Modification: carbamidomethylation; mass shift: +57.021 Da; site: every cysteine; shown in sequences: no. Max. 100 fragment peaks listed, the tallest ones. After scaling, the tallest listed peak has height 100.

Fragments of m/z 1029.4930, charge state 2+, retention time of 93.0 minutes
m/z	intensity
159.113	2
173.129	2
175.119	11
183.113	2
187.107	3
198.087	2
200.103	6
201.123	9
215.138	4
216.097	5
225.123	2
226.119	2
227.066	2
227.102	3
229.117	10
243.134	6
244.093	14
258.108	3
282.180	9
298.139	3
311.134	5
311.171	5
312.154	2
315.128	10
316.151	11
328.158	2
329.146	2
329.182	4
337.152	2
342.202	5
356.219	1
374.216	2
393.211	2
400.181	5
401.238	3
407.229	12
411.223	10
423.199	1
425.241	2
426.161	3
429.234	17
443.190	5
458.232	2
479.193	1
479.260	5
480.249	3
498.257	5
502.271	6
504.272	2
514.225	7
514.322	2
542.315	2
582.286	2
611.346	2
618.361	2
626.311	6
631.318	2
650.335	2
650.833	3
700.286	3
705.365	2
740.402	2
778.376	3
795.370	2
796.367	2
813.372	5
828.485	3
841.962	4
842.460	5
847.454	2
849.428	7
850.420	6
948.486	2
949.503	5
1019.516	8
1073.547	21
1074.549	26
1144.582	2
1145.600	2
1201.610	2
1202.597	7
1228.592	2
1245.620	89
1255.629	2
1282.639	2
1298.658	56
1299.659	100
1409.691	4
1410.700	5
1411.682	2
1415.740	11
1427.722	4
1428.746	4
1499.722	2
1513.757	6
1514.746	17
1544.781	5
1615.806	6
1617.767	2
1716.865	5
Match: DQAQAEGIPEAVAFEQAQR (0.99)
PTMs: none
Elemental formula: C87H136N26O32
Precursor mass error: -4.8 ppm
Intensity explained: 35%
Bond coverage: 15 of 18
Residues the ladder does not order: D1-Q2, P9-E10, A17-Q18
Ion assignments:
175.119 y1
216.097 a2
227.066 b2-NH3
244.093 b2
258.108 int(AEG)
298.139 int(PEA)
311.134 int(QAE-H2O)
315.128 b3
329.146 int(QAE)
374.216 y3
400.181 int(AQAE)
411.223 int(IPEA)
426.161 b4-NH3
443.190 b4
502.271 y4
514.225 b5
631.318 y5
700.286 b7
778.376 y6
795.370 b8-H2O
813.372 b8
849.428 y7
948.486 y8
1019.516 y9
1228.592 y11-NH3
1245.620 y11
1409.691 b14-H2O
1410.700 b14-H2O iso1
1415.740 y13
1544.781 y14
1615.806 y15
Another precursor seems to contribute: LSVELSQPGAPETEITVER (2+, m/z 1028.03): b2 201.123, b4 429.234, b5 542.315, y7 847.454, y9 1073.547, y10 1144.582, y11 1201.610, y12 1298.658, y14 1513.757

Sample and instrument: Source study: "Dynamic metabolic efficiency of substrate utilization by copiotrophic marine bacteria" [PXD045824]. Organisms in this study: Alteromonas macleodii and Ruegeria pomeroyi DSS-3. Cleavage enzyme: trypsin. Mass spectrometer: Orbitrap Fusion.